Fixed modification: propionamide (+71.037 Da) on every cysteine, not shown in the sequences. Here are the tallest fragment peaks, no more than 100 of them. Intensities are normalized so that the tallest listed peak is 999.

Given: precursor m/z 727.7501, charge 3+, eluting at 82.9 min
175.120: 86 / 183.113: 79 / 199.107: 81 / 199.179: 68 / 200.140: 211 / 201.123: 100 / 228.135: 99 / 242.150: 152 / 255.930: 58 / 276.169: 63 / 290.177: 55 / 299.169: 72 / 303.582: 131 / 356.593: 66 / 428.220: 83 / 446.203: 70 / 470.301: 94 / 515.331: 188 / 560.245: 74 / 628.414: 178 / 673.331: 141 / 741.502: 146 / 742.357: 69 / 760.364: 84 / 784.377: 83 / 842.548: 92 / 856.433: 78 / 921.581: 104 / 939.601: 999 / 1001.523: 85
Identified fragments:
* 175.120 = y1 +R
* 515.331 = y5
* 628.414 = y6 +I
* 741.502 = y7 +L
* 842.548 = y8 +T
* 939.601 = y9 +P
* 470.301 = y9++
* 228.135 = b2 +NI
* 446.203 = b3 +W(+31.99)
* 560.245 = b4 +N
* 673.331 = b5 +I
* 760.364 = b6 +S
* 921.581 = y9-H2O
* 742.357 = b6-H2O
* 856.433 = b7-NH3
* 200.140 = a2
* 183.113 = internal-IS-H2O
* 199.107 = internal-PT
* 201.123 = internal-IS
* 242.150 = internal-LQ
Peptide: NIW(+31.99)NISLQLQPTLIGGILR (confidence 90%)
Bonds covered: 11 of 18; Taxon: Bos taurus; Neutral mass: 2180.228 Da; Order not shown by the fragments: N1-I2, L7-Q10, G15-L18

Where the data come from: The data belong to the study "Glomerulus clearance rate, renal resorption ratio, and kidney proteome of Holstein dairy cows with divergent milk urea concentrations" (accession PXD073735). Sample: Bos taurus. The sample: strain: German Holstein; material: kidney cortex and medulla; medium: total mixed ration, 15% crude protein. The digestion used trypsin. MS used: Q Exactive HF.